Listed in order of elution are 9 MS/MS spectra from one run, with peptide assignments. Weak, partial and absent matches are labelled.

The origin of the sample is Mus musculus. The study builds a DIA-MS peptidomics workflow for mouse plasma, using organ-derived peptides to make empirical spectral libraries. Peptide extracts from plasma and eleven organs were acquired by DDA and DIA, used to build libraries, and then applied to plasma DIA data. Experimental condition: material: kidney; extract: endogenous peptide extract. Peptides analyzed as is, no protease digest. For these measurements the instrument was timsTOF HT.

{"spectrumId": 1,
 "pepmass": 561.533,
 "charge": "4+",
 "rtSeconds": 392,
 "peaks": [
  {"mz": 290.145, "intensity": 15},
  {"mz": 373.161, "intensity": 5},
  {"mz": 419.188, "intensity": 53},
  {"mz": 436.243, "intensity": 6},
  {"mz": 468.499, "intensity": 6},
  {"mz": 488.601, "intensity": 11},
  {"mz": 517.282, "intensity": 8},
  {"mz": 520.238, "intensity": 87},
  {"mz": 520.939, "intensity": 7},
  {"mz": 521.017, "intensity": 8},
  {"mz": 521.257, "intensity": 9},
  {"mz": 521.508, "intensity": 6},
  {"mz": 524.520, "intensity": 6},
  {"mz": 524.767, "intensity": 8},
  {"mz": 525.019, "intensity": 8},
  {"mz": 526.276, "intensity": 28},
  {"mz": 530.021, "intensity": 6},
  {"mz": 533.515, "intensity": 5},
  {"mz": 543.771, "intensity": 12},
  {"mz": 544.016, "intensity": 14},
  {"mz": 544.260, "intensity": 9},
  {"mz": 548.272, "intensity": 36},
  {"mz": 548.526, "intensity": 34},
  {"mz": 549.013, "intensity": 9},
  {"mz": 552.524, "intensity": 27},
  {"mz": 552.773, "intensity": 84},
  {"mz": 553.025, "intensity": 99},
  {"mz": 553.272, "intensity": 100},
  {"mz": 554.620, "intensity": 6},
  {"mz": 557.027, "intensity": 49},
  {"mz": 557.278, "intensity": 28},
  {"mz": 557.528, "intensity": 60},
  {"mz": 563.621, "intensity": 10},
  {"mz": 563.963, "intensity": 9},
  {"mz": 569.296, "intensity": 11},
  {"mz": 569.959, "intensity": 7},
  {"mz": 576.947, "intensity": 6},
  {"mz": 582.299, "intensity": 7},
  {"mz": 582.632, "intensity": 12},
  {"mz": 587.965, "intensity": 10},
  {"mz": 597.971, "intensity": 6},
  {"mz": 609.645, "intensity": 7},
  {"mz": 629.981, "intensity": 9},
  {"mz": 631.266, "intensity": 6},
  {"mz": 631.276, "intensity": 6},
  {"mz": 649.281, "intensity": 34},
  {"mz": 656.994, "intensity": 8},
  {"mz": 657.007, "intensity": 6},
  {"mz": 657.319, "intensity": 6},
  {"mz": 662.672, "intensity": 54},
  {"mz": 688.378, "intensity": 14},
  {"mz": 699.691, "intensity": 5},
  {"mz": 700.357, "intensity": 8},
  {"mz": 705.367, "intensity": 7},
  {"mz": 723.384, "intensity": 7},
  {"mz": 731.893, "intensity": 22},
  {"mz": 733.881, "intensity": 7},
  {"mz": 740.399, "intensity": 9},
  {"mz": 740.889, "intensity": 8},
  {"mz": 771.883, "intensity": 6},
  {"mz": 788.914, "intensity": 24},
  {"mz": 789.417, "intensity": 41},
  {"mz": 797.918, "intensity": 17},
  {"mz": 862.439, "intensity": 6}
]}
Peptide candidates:
  EQVEKLRRPEGASNETERD 0.90
Taxon: Mus musculus
Precursor neutral mass: 2242.103 Da
Order not shown by the fragments: V3-S13, R18-D19
Ions assigned: 290.145 (y2); 373.161 (y6-H2O(2+)); 419.188 (y3); 520.238 (y4); 557.027 (precursor-H2O(4+)); 557.278 (precursor-NH3(4+)); 557.528 (precursor-NH3(4+) iso1); 631.266 (y5-H2O); 649.281 (y5); 662.672 (y17(3+)); 688.378 (b12-H2O(2+)); 705.367 (y18(3+)); 731.893 (b13-H2O(2+)); 740.889 (b13(2+)); 788.914 (b14-H2O(2+)); 789.417 (b14-NH3(2+)); 797.918 (b14(2+)); 862.439 (b15(2+))

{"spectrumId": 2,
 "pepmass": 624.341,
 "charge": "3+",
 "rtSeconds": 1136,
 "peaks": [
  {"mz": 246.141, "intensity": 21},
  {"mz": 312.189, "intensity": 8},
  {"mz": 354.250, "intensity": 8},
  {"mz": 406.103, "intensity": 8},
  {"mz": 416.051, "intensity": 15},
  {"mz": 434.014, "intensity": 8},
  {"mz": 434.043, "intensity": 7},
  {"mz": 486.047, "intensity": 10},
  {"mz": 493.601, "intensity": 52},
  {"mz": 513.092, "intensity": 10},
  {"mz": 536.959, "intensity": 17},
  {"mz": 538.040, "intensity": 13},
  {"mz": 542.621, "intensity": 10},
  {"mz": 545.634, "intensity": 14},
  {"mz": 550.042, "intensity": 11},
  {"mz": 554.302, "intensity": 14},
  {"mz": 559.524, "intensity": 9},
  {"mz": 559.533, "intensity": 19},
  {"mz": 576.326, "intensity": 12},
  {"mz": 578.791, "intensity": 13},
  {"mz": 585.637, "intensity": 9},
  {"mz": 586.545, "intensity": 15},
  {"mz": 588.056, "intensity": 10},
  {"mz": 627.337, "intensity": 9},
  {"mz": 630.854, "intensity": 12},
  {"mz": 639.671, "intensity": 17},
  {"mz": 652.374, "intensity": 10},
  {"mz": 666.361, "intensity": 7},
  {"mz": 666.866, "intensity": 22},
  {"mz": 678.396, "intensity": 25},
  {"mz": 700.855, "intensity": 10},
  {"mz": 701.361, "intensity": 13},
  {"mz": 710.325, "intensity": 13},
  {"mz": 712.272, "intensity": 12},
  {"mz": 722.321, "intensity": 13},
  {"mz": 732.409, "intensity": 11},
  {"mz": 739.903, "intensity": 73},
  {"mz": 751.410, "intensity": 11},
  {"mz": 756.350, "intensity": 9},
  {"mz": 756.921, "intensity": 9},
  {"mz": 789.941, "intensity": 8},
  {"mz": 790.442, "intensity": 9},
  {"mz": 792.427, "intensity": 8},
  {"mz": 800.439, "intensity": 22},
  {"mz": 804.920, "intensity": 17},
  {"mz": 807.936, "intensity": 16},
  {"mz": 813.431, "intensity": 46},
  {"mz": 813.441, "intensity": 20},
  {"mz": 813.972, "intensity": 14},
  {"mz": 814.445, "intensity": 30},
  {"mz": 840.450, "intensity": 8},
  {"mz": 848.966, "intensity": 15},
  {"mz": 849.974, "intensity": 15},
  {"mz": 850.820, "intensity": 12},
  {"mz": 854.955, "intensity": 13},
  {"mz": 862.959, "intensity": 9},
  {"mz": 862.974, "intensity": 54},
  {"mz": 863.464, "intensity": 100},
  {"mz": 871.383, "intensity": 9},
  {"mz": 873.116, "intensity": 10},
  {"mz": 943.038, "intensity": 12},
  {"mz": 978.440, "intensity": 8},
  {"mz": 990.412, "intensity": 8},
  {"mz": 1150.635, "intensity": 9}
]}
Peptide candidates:
  PKKPRGKMSSYAFFVQ 0.90
Taxon: Mus musculus
Precursor neutral mass: 1870.001 Da
Order not shown by the fragments: P1-K3, P4-Y11
Ions assigned: 246.141 (y2); 354.250 (b3); 630.854 (b11(2+)); 666.361 (b12(2+)); 739.903 (b13(2+)); 804.920 (b14-NH3(2+)); 813.431 (b14(2+)); 862.974 (b15(2+))

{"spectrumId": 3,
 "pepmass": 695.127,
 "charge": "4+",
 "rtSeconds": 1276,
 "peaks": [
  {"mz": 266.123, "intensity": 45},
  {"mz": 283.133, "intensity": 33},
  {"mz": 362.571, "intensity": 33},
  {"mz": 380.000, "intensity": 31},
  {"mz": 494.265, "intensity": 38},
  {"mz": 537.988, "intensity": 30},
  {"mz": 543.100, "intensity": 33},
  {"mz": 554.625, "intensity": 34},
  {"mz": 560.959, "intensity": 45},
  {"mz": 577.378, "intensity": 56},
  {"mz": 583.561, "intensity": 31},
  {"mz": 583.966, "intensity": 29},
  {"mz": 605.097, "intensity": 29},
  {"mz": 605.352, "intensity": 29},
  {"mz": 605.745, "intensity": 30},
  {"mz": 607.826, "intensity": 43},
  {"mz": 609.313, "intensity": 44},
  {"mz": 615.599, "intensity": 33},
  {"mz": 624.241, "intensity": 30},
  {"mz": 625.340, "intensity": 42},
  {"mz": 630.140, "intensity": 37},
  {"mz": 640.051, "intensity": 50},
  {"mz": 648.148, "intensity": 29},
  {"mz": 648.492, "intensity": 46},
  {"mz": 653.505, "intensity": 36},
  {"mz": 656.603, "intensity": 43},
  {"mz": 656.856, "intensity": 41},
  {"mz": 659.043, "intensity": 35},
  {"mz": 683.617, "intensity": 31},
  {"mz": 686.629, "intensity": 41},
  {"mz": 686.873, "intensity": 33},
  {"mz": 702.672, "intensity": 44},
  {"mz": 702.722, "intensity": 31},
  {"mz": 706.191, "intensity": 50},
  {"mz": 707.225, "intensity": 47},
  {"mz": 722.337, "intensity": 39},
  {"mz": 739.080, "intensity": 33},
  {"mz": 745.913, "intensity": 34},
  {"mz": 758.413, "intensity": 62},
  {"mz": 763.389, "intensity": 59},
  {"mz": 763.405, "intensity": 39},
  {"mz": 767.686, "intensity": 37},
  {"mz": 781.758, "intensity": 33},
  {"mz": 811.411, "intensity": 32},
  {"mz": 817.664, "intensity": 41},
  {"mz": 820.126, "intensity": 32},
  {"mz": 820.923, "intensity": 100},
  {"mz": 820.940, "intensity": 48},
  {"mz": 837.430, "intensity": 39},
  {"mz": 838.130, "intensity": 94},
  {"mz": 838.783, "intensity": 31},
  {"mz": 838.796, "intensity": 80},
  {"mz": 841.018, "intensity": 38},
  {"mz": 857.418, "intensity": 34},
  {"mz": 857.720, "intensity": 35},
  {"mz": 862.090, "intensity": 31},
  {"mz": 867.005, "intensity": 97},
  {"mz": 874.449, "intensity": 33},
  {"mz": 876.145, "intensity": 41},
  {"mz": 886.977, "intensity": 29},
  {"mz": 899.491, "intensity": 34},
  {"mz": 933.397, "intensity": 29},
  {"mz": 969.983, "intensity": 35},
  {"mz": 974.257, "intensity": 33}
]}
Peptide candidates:
  HQGPPDTAEIIKSLPQKYRRKPMS 0.60
  anything else 0.40
Precursor neutral mass: 2776.479 Da
Ions assigned: 266.123 (b2); 745.913 (y12(2+)); 838.130 (y22(3+)); 933.397 (b9)

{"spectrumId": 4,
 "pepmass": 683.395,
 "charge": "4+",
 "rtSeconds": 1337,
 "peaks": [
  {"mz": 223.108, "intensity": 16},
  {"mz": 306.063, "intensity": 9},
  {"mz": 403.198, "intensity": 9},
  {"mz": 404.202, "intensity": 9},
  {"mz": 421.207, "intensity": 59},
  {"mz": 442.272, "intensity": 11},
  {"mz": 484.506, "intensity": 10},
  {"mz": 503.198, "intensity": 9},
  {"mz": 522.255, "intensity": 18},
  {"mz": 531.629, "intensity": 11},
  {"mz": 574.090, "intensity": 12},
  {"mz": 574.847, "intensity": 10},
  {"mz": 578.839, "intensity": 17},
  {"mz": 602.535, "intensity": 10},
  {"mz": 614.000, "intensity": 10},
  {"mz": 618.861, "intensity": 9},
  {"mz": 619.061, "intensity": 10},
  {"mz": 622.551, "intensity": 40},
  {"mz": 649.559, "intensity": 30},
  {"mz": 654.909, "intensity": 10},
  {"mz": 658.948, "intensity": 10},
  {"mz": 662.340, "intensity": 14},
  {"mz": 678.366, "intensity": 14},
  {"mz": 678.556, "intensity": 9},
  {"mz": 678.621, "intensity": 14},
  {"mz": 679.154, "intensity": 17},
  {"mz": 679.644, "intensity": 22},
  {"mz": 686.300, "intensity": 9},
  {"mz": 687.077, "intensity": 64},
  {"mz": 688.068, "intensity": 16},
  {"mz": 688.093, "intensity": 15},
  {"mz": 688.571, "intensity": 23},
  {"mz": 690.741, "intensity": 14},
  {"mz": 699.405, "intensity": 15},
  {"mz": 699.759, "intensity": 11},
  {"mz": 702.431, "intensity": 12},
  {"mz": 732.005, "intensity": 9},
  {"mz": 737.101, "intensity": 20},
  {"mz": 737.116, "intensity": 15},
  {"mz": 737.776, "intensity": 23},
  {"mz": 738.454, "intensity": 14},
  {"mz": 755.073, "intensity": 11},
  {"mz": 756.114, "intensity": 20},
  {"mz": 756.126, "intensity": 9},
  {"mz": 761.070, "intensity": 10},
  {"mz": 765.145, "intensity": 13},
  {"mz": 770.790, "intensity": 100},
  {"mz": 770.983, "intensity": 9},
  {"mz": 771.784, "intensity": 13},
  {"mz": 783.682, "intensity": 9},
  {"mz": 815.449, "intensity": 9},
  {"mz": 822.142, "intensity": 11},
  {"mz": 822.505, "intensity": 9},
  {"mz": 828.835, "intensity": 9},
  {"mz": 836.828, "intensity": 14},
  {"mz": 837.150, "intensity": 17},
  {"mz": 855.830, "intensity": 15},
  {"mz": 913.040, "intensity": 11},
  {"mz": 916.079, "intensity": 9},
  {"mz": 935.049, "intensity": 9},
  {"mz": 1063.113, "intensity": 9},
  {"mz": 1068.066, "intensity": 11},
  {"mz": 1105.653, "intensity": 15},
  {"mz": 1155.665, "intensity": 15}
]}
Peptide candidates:
  GKKQPLRTHNLKPRDLNVLTPTGF 0.90
Precursor neutral mass: 2729.551 Da
Order not shown by the fragments: G1-Q4, P5-V18, P21-T22
Ions assigned: 223.108 (y2); 403.198 (y4-H2O); 421.207 (y4); 442.272 (b4); 522.255 (y5); 699.405 (b18(3+)); 737.101 (b19(3+)); 770.790 (b20(3+)); 836.828 (b22(3+)); 855.830 (b23(3+)); 1155.665 (b20(2+))

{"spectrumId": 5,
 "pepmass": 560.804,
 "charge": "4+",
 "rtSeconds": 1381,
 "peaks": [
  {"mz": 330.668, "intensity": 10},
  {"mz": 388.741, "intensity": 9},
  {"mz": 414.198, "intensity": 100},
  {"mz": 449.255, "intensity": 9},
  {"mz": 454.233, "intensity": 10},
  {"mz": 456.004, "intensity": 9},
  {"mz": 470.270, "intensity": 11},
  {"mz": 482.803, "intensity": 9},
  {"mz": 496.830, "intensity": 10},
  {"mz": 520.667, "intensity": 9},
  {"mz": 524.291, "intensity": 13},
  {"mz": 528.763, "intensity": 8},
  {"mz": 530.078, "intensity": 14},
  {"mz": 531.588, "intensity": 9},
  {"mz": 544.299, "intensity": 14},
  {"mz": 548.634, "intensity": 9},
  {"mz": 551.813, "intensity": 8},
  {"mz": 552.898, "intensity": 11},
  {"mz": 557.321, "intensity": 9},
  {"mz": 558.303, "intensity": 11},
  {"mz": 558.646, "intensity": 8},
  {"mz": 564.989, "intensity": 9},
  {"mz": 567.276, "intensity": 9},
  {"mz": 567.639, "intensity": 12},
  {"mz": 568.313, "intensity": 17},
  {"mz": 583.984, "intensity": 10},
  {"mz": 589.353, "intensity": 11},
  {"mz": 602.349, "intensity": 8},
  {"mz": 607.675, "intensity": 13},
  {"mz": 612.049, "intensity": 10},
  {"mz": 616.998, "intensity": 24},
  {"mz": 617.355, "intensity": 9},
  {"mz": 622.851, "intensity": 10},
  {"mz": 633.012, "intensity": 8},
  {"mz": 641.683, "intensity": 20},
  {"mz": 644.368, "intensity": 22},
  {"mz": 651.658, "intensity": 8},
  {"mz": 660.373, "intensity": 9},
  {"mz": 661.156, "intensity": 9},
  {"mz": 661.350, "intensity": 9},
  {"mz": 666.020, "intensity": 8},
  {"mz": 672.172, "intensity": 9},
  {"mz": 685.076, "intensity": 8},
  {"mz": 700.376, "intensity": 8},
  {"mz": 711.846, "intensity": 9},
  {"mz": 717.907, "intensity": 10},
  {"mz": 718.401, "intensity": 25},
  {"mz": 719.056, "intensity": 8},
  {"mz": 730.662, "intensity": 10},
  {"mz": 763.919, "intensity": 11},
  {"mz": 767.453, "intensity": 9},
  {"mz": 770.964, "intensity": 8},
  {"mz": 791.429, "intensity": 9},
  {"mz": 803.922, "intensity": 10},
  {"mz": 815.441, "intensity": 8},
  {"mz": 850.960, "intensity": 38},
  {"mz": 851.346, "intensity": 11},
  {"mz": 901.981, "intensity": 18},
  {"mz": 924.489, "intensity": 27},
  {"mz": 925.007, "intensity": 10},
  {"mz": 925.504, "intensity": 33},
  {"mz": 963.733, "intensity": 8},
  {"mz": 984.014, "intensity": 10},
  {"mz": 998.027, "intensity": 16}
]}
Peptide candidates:
  (ac)-AKGDPKKPKGKMSAYAFFVQ 0.90
Taxon: Mus musculus
Precursor neutral mass: 2239.187 Da
Order not shown by the fragments: A1-D4, P5-K11, M12-Y15, V19-Q20
Ions assigned: 414.198 (b4); 567.639 (b16(3+)); 589.353 (b11(2+)); 815.441 (b15(2+)); 850.960 (b16(2+)); 924.489 (b17(2+)); 998.027 (b18(2+))

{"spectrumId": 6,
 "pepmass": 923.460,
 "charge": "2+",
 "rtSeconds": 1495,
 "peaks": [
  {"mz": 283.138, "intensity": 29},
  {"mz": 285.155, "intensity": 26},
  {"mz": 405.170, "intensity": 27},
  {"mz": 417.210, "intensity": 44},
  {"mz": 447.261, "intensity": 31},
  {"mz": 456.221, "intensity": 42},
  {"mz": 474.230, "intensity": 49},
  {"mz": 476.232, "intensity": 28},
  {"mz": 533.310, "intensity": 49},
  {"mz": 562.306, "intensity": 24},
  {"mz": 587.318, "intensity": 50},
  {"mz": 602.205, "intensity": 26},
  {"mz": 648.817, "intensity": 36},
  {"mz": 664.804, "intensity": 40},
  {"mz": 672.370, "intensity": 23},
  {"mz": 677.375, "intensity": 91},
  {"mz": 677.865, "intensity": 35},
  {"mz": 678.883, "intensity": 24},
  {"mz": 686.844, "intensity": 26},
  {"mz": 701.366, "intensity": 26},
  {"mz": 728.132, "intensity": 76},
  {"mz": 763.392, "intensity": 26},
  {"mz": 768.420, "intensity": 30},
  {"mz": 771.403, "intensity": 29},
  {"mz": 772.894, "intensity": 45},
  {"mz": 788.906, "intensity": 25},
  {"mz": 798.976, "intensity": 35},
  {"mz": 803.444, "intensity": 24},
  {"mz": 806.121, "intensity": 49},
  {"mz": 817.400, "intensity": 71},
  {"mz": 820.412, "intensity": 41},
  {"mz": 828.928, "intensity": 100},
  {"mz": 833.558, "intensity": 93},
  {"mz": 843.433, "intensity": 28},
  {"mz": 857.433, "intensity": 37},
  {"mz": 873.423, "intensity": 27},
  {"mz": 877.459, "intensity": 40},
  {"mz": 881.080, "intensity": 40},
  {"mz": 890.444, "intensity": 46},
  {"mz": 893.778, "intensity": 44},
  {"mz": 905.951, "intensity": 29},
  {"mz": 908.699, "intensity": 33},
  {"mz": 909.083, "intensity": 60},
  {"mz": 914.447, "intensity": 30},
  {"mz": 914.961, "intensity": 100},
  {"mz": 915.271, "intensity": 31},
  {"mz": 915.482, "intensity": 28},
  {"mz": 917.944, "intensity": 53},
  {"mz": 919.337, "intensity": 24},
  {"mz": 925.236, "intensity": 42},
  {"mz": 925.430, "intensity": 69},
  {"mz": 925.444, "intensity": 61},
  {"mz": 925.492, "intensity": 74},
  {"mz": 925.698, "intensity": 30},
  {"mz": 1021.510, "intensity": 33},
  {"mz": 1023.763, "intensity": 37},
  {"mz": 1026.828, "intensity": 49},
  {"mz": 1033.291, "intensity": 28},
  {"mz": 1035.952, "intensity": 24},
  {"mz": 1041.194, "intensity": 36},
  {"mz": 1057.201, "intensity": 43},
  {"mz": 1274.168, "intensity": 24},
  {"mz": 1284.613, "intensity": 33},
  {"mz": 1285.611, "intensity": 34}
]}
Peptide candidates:
  VNSFLKGGGGGGGGGGLGGGLGN 0.90
Taxon: Mus musculus
Precursor neutral mass: 1844.905 Da
Order not shown by the fragments: V1-L5, K6-G8, G19-L21
Ions assigned: 283.138 (b3-H2O); 285.155 (y3-H2O); 417.210 (y5); 474.230 (y6); 587.318 (y7); 672.370 (b6-NH3); 686.844 (b17(2+)); 701.366 (y9); 763.392 (b20-H2O(2+)); 803.444 (b8); 820.412 (b21-NH3(2+)); 828.928 (b21(2+)); 843.433 (b9-NH3); 857.433 (b22(2+)); 914.447 (precursor-H2O(2+)); 914.961 (precursor-NH3(2+)); 1285.611 (y18)

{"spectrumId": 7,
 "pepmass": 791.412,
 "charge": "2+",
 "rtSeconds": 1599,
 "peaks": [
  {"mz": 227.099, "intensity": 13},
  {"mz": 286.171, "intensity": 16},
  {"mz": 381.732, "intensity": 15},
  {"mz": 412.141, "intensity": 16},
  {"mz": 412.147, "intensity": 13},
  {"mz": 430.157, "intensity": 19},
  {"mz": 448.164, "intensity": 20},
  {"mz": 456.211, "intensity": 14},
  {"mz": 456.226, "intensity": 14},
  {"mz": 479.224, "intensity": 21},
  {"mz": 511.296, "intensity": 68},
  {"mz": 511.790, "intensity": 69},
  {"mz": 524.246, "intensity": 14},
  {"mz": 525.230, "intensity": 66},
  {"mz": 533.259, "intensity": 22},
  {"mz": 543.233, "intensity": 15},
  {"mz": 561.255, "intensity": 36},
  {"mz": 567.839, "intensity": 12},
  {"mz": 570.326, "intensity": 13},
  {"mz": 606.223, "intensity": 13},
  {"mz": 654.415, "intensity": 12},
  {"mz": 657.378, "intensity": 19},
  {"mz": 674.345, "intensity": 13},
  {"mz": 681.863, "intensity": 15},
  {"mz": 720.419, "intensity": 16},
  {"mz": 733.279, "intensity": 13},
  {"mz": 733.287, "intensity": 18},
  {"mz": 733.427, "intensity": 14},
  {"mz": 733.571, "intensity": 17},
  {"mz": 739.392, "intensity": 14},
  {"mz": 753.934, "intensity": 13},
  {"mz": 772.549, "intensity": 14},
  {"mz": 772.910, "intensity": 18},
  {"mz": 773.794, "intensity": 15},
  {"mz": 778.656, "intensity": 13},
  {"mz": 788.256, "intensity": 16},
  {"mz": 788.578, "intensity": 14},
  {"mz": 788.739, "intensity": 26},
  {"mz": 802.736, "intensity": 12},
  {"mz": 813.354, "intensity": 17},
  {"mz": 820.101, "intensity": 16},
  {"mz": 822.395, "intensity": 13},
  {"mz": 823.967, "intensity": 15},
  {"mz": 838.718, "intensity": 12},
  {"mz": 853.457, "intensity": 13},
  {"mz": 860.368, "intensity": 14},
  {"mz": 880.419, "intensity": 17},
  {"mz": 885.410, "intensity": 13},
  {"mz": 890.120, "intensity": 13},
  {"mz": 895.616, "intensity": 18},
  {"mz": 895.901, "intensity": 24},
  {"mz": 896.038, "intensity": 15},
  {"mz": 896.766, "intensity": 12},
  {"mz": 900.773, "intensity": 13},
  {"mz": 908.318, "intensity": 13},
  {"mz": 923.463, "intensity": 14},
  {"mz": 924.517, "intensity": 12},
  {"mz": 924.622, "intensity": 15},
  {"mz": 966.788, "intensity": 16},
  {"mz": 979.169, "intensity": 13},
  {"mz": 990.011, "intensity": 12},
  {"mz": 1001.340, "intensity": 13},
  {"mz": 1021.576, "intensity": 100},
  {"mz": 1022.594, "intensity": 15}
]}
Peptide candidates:
  SSADSLPGPISRQPLG 0.90
Taxon: Mus musculus
Precursor neutral mass: 1580.809 Da
Order not shown by the fragments: S1-S5, G8-I10, R12-Q13, P14-G16
Ions assigned: 286.171 (y3); 430.157 (b5-H2O); 448.164 (b5); 511.296 (y10(2+)); 533.259 (a6); 543.233 (b6-H2O); 561.255 (b6); 567.839 (y11(2+)); 570.326 (y5); 657.378 (y6); 739.392 (y15-NH3(2+)); 924.517 (y9); 1021.576 (y10)

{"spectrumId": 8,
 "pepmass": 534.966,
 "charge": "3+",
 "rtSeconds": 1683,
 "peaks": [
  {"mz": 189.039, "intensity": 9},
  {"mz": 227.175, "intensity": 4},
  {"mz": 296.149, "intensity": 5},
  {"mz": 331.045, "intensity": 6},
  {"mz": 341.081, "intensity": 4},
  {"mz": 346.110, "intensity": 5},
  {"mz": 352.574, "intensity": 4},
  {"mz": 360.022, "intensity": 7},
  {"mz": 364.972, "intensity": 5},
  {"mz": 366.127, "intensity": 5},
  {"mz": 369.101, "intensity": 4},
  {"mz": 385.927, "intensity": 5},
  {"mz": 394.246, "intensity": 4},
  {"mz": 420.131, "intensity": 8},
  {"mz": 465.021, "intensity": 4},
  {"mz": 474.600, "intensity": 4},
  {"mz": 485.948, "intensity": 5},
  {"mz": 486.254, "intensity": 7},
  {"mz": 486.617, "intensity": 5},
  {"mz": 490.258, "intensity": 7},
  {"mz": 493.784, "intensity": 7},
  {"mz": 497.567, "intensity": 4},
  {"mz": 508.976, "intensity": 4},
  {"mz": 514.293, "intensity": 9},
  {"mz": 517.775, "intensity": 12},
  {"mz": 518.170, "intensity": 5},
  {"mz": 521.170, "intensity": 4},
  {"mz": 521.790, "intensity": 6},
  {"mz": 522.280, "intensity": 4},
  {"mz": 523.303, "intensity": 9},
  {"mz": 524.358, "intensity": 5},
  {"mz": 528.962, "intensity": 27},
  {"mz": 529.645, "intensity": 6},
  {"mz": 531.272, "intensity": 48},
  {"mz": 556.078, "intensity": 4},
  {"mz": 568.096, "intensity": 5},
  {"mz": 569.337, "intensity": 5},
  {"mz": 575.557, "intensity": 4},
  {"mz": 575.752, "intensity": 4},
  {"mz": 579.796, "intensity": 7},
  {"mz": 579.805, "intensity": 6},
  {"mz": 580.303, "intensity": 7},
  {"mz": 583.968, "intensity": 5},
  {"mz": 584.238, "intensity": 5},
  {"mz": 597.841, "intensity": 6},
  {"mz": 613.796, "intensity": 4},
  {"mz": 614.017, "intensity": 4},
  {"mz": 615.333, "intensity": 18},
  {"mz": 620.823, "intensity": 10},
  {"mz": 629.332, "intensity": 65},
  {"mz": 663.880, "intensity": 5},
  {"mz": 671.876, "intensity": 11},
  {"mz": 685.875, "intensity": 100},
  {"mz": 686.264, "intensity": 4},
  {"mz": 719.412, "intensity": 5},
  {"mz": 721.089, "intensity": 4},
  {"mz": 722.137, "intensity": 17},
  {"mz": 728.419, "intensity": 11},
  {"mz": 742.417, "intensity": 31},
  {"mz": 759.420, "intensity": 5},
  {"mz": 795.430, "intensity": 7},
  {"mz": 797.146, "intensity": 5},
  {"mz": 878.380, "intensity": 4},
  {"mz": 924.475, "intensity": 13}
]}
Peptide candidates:
  ELRVAPEEHPVLLT 0.98
Precursor neutral mass: 1601.876 Da
Order not shown by the fragments: E1-A5, P6-E7
Ions assigned: 227.175 (int(LL)); 517.775 (y9(2+)); 528.962 (precursor-H2O(3+)); 531.272 (b9(2+)); 569.337 (b5); 579.796 (b10(2+)); 580.303 (b10(2+) iso1); 620.823 (b11-NH3(2+)); 629.332 (b11(2+)); 671.876 (y12-H2O(2+)); 685.875 (b12(2+)); 728.419 (y13-H2O(2+)); 742.417 (b13(2+)); 795.430 (b7); 924.475 (b8)

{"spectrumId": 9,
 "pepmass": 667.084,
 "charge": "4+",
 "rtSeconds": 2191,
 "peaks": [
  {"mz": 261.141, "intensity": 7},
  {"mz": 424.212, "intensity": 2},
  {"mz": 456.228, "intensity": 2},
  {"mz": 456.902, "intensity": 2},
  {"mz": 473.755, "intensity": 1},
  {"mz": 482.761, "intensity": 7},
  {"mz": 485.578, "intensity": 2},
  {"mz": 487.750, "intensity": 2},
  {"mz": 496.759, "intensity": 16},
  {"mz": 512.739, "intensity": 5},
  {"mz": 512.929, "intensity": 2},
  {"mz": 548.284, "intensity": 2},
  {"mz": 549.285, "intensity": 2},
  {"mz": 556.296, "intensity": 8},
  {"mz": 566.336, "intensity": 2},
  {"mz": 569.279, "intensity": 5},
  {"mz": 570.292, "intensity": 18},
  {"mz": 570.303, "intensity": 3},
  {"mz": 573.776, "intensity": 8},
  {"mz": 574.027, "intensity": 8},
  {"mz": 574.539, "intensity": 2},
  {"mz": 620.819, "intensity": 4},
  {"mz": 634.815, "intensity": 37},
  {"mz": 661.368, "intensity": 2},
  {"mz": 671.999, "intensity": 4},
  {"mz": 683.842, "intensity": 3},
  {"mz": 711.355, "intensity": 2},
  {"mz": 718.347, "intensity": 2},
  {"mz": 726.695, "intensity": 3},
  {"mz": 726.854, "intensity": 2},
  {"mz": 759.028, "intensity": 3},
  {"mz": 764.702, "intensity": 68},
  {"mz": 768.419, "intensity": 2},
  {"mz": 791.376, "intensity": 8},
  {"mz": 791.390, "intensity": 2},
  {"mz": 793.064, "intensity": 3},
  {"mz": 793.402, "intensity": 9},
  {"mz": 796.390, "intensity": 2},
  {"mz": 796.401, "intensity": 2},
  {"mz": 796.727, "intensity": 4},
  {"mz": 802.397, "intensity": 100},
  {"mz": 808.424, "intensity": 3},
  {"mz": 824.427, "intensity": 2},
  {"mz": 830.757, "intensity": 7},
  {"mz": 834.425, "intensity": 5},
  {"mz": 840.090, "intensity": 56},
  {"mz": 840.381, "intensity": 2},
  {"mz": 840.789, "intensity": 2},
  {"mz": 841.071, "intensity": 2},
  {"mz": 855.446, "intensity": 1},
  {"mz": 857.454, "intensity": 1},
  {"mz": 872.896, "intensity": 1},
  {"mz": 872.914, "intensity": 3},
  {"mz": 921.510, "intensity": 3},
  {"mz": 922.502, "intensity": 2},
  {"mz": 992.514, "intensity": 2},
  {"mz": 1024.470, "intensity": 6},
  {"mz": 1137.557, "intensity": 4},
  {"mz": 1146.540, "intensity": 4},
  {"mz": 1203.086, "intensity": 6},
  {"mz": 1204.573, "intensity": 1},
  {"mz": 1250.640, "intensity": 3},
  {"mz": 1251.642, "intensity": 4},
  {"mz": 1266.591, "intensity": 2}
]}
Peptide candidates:
  (pyro)-QRAKVAMSHFEPSEYIRYDLLE 0.99
Taxon: Mus musculus
Precursor neutral mass: 2664.307 Da
Order not shown by the fragments: Q1-V5, A6-M7, P12-S13, Y18-D19
Ions assigned: 261.141 (y2); 487.750 (b9-H2O(2+)); 496.759 (b9(2+)); 548.284 (int(IRYD)); 566.336 (b5); 570.292 (b10(2+)); 634.815 (b11(2+)); 671.999 (b17(3+)); 718.347 (b13-NH3(2+)); 726.854 (b13(2+)); 764.702 (b19(3+)); 768.419 (b7); 791.376 (b14(2+)); 791.390 (y6-NH3); 802.397 (b20(3+)); 808.424 (y6); 840.090 (b21(3+)); 855.446 (b8); 872.914 (b15(2+)); 921.510 (y7); 992.514 (b9); 1137.557 (b19-H2O(2+)); 1146.540 (b19(2+)); 1203.086 (b20(2+)); 1250.640 (b21-H2O(2+))